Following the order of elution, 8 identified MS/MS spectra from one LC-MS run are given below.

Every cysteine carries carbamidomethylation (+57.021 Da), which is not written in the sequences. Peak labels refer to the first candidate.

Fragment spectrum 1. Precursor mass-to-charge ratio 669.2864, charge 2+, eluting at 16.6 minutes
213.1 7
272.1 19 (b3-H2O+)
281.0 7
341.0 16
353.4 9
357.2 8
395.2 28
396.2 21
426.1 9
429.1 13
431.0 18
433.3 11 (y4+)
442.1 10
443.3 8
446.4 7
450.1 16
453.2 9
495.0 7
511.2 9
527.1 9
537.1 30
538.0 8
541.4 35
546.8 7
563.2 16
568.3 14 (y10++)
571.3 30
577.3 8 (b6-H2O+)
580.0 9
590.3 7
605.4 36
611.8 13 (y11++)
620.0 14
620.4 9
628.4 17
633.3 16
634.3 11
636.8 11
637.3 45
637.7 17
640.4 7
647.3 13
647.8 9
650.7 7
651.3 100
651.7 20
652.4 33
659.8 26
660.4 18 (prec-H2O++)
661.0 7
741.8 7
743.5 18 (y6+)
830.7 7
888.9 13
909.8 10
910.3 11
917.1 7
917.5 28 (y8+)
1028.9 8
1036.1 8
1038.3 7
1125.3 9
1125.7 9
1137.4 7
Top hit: DSSMSSYM[+15.9949]ASKK, 0.90
Error: -4.2 ppm
Matched intensity: 13%
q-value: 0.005

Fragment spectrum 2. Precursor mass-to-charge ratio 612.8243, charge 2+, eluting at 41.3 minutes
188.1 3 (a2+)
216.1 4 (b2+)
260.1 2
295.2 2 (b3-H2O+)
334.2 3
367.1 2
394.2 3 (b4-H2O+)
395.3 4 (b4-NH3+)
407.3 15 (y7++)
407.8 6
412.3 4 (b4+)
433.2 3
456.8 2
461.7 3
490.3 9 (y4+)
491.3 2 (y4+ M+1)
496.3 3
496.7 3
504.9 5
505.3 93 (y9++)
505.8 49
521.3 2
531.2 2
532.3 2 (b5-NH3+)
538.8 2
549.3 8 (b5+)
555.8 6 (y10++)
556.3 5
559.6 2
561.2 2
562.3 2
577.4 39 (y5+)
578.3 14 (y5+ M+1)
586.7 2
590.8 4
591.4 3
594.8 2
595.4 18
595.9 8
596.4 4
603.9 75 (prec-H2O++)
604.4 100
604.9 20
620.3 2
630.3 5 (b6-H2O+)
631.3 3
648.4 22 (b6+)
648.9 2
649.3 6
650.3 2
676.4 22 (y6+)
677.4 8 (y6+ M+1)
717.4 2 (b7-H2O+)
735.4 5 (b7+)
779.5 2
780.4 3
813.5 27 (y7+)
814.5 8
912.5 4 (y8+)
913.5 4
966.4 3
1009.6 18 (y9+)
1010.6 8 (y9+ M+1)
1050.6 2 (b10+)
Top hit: NTPVHVSPAFR, 0.99
Error: -5.8 ppm
Matched intensity: 58%
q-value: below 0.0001
Taxon: Prymnesium parvum

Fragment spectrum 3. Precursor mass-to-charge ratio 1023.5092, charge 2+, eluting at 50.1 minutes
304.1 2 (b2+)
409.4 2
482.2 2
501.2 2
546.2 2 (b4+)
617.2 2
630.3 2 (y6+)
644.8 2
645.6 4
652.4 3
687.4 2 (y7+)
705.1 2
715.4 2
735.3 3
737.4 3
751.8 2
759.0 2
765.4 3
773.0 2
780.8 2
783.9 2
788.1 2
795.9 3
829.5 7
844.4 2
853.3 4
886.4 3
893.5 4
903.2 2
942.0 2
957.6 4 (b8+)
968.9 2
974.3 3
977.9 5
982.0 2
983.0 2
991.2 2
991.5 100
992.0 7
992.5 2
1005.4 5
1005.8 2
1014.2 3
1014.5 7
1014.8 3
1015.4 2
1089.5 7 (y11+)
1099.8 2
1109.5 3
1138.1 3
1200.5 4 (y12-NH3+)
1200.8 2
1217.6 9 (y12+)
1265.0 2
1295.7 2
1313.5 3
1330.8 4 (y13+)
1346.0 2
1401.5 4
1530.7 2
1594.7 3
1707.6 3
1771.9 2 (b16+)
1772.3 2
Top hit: M[+15.9949]REIVAIQGGQCGNQIGAK, 0.99
Error: -5.3 ppm
Matched intensity: 13%
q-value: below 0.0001

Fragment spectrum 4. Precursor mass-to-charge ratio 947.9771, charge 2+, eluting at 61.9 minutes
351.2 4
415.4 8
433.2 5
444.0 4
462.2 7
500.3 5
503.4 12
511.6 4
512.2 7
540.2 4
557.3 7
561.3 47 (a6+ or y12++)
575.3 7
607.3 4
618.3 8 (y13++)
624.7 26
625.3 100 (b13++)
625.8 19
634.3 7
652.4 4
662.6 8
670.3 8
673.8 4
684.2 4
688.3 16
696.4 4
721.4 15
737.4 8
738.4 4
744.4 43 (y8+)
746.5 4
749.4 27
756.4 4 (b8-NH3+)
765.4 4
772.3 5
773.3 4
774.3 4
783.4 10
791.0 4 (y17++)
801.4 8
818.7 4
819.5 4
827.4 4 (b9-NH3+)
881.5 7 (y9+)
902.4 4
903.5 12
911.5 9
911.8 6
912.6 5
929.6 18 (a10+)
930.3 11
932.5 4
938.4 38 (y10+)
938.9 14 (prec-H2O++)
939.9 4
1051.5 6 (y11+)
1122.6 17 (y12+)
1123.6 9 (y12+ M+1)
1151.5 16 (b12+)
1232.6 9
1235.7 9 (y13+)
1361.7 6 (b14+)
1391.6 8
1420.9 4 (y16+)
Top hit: TNVCGGAIALGHPLGASGSR, 0.99
Error: -4.4 ppm
Matched intensity: 50%
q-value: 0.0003
Taxon: Prymnesium parvum

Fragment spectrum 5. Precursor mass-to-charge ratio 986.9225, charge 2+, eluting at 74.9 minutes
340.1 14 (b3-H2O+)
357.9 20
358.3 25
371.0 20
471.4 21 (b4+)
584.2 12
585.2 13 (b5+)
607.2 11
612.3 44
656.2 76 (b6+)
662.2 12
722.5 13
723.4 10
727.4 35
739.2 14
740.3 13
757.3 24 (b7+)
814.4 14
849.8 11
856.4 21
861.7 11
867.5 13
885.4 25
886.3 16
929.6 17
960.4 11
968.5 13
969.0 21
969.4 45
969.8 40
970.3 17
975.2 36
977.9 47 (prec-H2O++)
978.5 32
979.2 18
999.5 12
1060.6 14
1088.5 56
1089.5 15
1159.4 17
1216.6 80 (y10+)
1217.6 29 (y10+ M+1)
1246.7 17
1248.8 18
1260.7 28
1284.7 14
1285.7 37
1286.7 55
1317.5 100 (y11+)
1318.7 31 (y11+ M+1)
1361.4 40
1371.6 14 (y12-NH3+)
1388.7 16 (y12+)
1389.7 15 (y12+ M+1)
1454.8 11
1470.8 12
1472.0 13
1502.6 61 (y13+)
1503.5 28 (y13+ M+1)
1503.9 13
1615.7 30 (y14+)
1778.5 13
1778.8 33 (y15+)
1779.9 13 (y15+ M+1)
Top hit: GHYLNATAATMEDMYER, 0.90
Error: -7.6 ppm
Matched intensity: 40%
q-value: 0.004
Taxon: Prymnesium parvum

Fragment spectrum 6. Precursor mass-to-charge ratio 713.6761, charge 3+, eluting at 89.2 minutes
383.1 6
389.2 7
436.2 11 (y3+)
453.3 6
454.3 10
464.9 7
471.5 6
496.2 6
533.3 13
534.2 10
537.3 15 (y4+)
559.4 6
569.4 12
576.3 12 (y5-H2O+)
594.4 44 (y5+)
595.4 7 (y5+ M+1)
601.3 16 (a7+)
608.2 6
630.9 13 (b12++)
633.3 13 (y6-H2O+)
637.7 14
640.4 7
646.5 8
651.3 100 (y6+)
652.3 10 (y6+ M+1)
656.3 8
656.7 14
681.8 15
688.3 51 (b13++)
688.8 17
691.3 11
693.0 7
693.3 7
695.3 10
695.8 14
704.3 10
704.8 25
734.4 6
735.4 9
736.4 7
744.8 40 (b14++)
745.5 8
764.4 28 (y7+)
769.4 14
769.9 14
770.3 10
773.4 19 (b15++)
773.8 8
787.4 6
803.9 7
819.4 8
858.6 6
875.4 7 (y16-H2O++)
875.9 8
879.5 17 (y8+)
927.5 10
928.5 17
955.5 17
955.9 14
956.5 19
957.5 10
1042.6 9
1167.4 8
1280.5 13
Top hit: VTGNEAGHFYALDLGGTNFR, 0.90
Error: -5.4 ppm
Matched intensity: 45%
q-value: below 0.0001
Taxon: Prymnesium parvum

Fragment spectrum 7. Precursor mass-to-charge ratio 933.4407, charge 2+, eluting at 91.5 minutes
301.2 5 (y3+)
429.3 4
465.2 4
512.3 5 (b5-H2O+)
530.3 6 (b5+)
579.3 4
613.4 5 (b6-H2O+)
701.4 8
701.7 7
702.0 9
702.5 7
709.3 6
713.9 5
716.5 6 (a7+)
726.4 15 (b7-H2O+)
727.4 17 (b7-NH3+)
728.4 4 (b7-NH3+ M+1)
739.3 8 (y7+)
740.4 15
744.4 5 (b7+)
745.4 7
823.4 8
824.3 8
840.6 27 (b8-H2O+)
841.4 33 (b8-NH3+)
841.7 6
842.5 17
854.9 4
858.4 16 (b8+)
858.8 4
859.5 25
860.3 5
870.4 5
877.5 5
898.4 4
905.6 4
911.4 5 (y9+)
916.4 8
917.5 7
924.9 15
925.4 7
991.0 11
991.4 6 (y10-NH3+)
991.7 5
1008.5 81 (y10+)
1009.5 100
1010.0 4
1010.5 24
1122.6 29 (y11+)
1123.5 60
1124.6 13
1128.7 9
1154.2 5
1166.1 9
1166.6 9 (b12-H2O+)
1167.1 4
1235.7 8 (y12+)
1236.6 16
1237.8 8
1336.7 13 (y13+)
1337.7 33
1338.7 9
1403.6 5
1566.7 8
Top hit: TGQGWTLNPGDGAFYGPK, 0.90
Error: -4.1 ppm
Matched intensity: 36%
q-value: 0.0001
Taxon: Prymnesium parvum

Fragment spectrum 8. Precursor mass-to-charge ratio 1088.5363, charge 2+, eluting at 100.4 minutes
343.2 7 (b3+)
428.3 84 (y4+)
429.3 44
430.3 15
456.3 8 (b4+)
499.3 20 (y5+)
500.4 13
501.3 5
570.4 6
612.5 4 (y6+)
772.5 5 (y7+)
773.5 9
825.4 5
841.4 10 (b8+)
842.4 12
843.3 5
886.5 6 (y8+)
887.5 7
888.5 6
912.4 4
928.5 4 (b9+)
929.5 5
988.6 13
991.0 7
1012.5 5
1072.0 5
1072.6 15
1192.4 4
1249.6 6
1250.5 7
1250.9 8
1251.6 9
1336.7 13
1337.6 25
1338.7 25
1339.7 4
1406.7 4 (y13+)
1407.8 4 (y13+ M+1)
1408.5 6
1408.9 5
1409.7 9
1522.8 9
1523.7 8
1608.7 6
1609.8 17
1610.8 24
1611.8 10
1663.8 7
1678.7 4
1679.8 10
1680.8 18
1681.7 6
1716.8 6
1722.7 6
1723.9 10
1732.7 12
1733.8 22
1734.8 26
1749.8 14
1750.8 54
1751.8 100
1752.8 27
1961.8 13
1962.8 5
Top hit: DINILSNASCTTNCLAPLAK, 0.90
Error: -3.8 ppm
Matched intensity: 18%
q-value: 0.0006

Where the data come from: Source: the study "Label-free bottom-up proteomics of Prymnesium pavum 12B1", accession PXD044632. Organism of origin: Prymnesium parvum. Digestion enzyme: trypsin. MS/MS on Orbitrap Fusion, fragmentation by CID. Low-resolution MS/MS; allow 0.5 m/z on fragment masses.